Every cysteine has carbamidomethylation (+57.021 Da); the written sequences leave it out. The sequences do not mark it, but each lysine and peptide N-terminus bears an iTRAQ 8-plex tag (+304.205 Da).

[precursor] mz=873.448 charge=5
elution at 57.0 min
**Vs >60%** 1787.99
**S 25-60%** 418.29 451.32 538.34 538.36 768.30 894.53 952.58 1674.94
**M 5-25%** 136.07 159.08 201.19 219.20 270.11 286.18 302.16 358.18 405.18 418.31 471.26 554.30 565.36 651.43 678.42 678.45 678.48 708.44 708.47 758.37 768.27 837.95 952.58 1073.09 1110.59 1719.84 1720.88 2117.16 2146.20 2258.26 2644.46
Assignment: IFLPEGLLDRSEIPPYLTGEVPGDYGYDPFGLSK 0.90
Molecular formula: C190[13C]14H308N44[15N]2O59 | Theoretical neutral mass: 4362.2925 Da | Bond coverage: 13 of 33 | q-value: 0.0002 | Neutral mass: 4362.204 Da | Stretches of unproven order: P4-E12, P14-Y16, T18-V21, P22-D28, P29-F30
Peak assignments:
imm(Y)	136.07
int. TG	159.08
int. PGD	270.11
b1	418.29
y1	451.32
int. IPPY	471.26
y2	538.36
b2	565.36
y3	651.43
b3	678.45
y4	708.47
b12++	837.95
b13++	894.53
y6	952.58
b16++	1073.09
b12	1674.94
y13	1719.84
b13	1787.99
b17	2258.26
b21	2644.46

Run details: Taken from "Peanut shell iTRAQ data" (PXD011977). The sample comes from Arachis hypogaea. The sample: run type: fraction series; material: shell; extract: high-pH reversed-phase peptide fraction; itraq channels: mixed treatment conditions. Proteolysis was carried out with trypsin. Instrument for these spectra: TripleTOF 5600.